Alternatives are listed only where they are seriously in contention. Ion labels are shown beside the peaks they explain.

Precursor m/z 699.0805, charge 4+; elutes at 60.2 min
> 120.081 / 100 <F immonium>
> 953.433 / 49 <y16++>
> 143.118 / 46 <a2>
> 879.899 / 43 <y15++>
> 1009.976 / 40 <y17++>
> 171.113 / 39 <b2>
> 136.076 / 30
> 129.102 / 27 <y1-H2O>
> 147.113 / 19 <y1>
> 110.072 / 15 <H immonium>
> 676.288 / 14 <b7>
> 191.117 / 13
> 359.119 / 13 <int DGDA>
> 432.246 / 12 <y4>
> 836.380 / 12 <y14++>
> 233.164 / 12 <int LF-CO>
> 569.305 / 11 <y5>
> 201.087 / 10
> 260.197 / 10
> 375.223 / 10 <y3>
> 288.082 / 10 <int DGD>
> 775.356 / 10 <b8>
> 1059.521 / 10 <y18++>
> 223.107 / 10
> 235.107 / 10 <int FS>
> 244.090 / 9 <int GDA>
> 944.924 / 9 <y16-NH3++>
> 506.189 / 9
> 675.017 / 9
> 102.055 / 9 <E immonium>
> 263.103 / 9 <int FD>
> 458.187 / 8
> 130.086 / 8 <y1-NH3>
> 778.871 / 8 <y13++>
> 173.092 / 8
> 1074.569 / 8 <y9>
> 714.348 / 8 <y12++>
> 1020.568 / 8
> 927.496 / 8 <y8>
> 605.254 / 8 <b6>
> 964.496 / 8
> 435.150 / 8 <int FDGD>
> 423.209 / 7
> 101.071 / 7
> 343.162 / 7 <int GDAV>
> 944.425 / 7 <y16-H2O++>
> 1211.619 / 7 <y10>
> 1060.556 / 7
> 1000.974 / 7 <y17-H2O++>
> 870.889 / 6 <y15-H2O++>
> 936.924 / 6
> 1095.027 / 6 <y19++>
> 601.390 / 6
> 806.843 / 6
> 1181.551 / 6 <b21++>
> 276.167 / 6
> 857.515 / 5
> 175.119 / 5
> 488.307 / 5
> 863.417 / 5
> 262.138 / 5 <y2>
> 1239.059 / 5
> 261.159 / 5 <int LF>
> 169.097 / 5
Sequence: VAFDGDAVLFSDESEHFTKEHGLDK
P(correct): 99%
Molecular formula: C124H181N31O43
Calculated mass: 2792.2930 Da
Precursor error: -0.0 ppm
Share of listed intensity explained: 77%
Bond coverage: 17 of 24
Organism: Homo sapiens
Order not fixed by the main ion series: V1-A2, F3-D6, S14-E15, T18-E20

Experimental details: The biological material was derived from Homo sapiens. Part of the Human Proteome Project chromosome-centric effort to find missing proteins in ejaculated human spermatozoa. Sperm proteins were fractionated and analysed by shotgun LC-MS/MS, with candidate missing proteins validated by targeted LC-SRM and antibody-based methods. The sample: material: ejaculated spermatozoa. Digestion protease: trypsin. These are HCD spectra.